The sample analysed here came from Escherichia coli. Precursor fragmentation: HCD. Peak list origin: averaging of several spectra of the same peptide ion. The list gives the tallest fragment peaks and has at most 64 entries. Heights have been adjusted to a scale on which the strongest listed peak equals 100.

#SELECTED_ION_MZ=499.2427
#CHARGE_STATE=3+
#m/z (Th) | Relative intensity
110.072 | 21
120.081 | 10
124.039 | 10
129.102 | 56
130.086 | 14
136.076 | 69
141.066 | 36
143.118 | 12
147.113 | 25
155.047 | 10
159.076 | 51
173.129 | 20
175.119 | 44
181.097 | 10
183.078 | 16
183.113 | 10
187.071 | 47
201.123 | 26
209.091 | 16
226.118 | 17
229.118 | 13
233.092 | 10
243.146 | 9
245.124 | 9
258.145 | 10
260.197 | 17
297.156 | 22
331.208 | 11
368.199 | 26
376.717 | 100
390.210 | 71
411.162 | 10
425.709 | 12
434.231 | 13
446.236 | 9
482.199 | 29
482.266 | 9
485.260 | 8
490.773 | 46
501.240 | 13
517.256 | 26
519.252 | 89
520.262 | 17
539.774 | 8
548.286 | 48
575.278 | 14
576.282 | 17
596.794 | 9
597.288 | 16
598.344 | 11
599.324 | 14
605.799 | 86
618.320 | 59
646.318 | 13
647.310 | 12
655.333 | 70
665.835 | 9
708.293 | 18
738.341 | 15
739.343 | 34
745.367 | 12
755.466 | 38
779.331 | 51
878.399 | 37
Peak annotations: y1 at 175.119, y4 at 390.210, y5 at 519.252, y6 at 618.320, y13(2+) at 655.333, b2 at 187.071, b4 at 411.162, b5 at 482.199, b7 at 708.293, b8 at 779.331, b9 at 878.399, y2-NH3 at 245.124, y5-H2O at 501.240, y13-H2O(2+) at 646.318, b5-NH3(2+) at 233.092, a2 at 159.076, imm. H at 110.072, y5 isotope at 520.262
Peptide candidates:
1. AN(+0.98)SHAPEAVVEGASR | 0.99
Modified residues: deamidation on N2; Calculated mass: 1494.7063 Da; Share of listed intensity explained: 39%